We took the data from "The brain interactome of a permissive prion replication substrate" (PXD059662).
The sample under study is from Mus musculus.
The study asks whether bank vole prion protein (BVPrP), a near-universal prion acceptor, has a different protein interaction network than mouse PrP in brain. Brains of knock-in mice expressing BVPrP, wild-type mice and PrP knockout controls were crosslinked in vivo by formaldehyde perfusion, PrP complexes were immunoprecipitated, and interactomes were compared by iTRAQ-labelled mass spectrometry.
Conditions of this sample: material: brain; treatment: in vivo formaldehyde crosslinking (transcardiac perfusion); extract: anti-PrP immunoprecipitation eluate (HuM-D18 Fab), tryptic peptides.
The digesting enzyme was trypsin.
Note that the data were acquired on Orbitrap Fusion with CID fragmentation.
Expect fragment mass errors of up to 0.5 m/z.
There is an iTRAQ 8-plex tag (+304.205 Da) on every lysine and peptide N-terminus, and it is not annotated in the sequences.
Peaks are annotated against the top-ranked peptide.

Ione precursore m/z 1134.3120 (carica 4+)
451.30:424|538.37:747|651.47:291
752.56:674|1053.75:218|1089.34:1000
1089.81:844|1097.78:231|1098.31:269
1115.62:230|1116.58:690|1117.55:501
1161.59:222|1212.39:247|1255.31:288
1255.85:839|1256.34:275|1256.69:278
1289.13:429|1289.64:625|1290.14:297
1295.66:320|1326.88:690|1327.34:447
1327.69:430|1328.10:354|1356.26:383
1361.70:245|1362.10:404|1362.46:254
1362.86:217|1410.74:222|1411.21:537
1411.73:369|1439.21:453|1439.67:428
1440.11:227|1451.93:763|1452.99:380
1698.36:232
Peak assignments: no ion series assigned
Leading candidate: no confident match
Measured neutral mass: 4533.219 Da